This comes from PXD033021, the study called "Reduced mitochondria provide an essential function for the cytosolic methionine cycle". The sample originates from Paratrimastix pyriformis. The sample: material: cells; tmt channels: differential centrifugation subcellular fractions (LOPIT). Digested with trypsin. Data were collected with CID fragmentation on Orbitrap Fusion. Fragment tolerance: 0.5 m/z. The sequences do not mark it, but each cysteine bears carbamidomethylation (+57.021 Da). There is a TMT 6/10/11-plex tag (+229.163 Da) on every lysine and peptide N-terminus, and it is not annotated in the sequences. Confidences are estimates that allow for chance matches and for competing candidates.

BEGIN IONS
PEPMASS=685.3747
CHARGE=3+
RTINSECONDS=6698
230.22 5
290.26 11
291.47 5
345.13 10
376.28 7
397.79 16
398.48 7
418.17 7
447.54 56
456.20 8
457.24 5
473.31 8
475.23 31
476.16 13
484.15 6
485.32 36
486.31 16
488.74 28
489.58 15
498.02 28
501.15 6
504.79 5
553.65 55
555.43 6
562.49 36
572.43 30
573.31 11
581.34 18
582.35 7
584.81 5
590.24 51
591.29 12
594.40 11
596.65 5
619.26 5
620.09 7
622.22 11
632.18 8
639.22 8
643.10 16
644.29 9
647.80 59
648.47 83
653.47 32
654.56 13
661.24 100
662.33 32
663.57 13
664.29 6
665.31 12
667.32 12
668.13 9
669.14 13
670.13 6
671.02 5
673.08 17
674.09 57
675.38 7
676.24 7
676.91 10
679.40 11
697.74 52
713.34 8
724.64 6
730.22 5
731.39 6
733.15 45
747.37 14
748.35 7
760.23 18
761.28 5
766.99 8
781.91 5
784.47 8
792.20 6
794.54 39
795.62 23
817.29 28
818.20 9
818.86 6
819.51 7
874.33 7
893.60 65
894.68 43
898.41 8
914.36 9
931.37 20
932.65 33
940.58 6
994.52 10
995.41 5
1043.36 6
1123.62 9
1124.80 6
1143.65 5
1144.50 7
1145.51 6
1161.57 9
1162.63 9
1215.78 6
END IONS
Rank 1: VGVPVLVTENGVADGQDR [99%]
Molecular formula: C85[13C]4H149N24[15N]O30
Monoisotopic mass: 2053.1007 Da
Mass error: +0.8 ppm
Matched intensity: 53%
Bonds covered: 13 of 17
Source protein: Glycoside hydrolase family 1 protein (PAPYR_8493, A0ABQ8UAH9)
Order not shown by the fragments: V1-V3, P4-L6
Ion assignments:
290.26	y2
418.17	y3
475.23	y4
590.24	y5
661.24	y6
760.23	y7
817.29	y8
931.37	y9
1161.57	y11
581.34	y11 2+
485.32	b3
794.54	b6
893.60	b7
994.52	b8
498.02	b8 2+
1123.62	b9
562.49	b9 2+
647.80	b11 2+
697.74	b12 2+
733.15	b13 2+
940.58	b17 2+
914.36	y9-NH3
1144.50	y11-NH3
653.47	a5
679.40	prec-H2O 3+
476.16	y4 13C
486.31	b3 13C
591.29	y5 13C
662.33	y6 13C
761.28	y7 13C
795.62	b6 13C
818.20	y8 13C
894.68	b7 13C
995.41	b8 13C
1124.80	b9 13C
1145.51	y11-NH3 13C